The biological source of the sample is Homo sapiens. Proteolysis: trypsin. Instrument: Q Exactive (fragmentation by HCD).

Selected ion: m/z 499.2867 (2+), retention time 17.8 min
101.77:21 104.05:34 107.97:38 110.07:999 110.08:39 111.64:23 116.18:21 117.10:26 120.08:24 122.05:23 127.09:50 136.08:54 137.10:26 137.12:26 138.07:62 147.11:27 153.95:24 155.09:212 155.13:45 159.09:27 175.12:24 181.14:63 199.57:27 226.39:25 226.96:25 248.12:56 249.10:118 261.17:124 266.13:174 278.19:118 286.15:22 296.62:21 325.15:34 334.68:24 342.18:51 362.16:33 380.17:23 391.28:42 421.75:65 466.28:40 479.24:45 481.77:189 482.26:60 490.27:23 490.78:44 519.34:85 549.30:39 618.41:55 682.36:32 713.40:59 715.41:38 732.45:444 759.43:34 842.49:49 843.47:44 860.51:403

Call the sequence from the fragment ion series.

The precursor is at m/z 499.2867, its charge is 2+, and its neutral mass is 996.559 Da.

Reading the y ions from the C-terminus, with water plus a proton (19.018) as the start:
y1 181.14: +162.12 = R(+6.02)
y2 278.19: +97.05 = P
y3 391.28: +113.09 = L/I
y4 519.34: +128.06 = Q
y5 618.41: +99.07 = V
y6 732.45: +114.04 = N
y7 860.51: +128.06 = Q
Final y -> MH+: 137.06 = H

b series, reading in from the N-terminus, initial value a proton (1.007):
b2 266.13: +265.12 = possibly H + Q (order not shown)
b3 380.17: +114.04 = N
b4 479.24: +99.07 = V

Match = HQNVQLPR(+6), mass (calc.) = 996.556 Da. These steps cannot tell L from I.

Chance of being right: 99%
Peak labels: 110.07: imm. H, 181.14: y1, 248.12: b2-H2O, 249.10: b2-NH3, 261.17: y2-NH3, 266.13: b2, 278.19: y2, 342.18: int QNV, 362.16: b3-H2O, 380.17: b3, 391.28: y3, 479.24: b4, 490.78: precursor-NH3++, 519.34: y4, 618.41: y5, 715.41: y6-NH3, 732.45: y6, 843.47: y7-NH3, 860.51: y7